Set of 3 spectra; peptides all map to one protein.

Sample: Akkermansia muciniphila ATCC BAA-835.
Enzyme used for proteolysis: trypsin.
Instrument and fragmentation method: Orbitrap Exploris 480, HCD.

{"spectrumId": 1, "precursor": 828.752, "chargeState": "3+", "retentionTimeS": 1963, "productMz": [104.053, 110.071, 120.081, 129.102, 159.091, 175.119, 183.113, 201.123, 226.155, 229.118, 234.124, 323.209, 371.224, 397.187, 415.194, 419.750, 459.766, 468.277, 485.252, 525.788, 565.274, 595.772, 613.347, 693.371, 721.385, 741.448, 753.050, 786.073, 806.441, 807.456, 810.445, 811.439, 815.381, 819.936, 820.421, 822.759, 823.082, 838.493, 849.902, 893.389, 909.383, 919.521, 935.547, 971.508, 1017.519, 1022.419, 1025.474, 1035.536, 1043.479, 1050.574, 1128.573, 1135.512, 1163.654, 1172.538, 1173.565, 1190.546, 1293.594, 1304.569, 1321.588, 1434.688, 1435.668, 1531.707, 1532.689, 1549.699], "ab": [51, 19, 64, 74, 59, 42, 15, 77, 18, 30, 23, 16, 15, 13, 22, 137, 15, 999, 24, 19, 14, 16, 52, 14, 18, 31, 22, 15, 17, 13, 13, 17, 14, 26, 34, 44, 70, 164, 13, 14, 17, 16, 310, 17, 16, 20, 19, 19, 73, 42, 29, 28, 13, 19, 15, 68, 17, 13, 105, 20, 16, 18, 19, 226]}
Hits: {"EVWIERDDFMLDPPKKYFR": "99%"}
Ion assignments: 468.28 is y7(2+); 935.55 is y7; 1549.70 is b12; 838.49 is y6; 419.75 is y6(2+); 1321.59 is b10; 201.12 is a2; 1043.48 is b8; 823.08 is precursor-17(3+); 1190.55 is b9; 120.08 is F immonium; 159.09 is W immonium; 613.35 is y4; 104.05 is M immonium; 175.12 is y1; 1050.57 is y8; 741.45 is y5; 229.12 is b2; 1128.57 is y17(2+); 485.25 is y3; 415.19 is b3; 525.79 is y8(2+); 1172.54 is b9-18; 1035.54 is y16(2+); 1025.47 is b8-18; 721.39 is y11(2+); 226.16 is int(PK); 1293.59 is a10; 595.77 is b9(2+); 323.21 is int(PPK); 371.22 is y5(2+); 459.77 is y7-17(2+); 1304.57 is b10-17; 1163.65 is y9; 397.19 is b3-18

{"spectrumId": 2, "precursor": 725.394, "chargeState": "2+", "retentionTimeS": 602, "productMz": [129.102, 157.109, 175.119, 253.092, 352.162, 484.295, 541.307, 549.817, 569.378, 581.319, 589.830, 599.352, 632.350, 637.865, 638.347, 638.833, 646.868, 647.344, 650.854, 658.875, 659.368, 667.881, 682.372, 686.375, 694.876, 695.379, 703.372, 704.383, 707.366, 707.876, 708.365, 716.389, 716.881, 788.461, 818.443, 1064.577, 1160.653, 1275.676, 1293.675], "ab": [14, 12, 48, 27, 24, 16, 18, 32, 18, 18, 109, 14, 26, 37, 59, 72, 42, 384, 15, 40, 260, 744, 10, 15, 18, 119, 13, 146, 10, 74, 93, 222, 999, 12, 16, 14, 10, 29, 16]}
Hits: {"DHVPGRRPVFNR": "99%"}
Ion assignments: 716.88 is precursor-17(2+); 667.88 is y11(2+); 659.37 is y11-17(2+); 716.39 is precursor-18(2+); 638.35 is b11(2+); 175.12 is y1; 549.82 is y9(2+); 1275.68 is b11; 253.09 is b2; 632.35 is y5; 352.16 is b3; 541.31 is y9-17(2+); 581.32 is b10(2+); 818.44 is b7; 599.35 is y10(2+); 788.46 is y6; 157.11 is y1-18

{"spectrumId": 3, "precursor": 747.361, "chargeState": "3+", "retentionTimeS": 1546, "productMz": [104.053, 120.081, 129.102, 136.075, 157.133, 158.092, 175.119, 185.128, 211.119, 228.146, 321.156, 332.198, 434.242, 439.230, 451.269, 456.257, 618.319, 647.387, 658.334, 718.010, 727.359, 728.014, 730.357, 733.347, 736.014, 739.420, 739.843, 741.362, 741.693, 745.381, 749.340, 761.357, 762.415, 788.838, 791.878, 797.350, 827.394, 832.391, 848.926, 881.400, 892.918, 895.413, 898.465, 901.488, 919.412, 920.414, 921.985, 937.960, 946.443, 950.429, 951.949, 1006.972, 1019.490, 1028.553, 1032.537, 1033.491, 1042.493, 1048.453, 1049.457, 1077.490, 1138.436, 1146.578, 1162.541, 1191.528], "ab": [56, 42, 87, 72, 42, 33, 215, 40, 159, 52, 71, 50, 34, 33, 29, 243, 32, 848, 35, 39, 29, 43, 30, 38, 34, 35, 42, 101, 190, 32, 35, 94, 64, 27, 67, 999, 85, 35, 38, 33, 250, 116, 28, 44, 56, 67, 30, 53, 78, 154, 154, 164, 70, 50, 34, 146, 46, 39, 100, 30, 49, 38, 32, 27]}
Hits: {"ARIDMASSNMNMRDPVLYR": "99%"}
Ion assignments: 797.35 is b14(2+); 647.39 is y5; 892.92 is y15(2+); 456.26 is b4; 175.12 is y1; 741.69 is precursor-17(3+); 1006.97 is y17(2+); 211.12 is b2-17; 951.95 is b17(2+); 950.43 is y16(2+); 1033.49 is b18(2+); 895.41 is b16(2+); 741.36 is precursor-18(3+); 827.39 is y14(2+); 946.44 is b9; 136.08 is Y immonium; 321.16 is y2-17; 791.88 is y13(2+); 762.42 is y6; 104.05 is M immonium; 228.15 is b2; 901.49 is y7-17; 739.84 is b13(2+); 1146.58 is y9-17; 658.33 is b6; 832.39 is b8; 434.24 is y3-17; 1032.54 is y8-17; 439.23 is b4-17; 158.09 is y1-17; 745.38 is y6-17; 1077.49 is b10; 727.36 is b7-18; 451.27 is y3; 1191.53 is b11; 788.84 is b14-17(2+)

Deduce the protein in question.
Glutamine--tRNA ligase (glnS, B2UNE7).

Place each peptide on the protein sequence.
ARIDMASSNMNMRDPVLYR (176-194), EVWIERDDFMLDPPKKYFR (387-405), DHVPGRRPVFNR (535-546).

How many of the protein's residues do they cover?
Covered: 50 of 559 residues = 9%.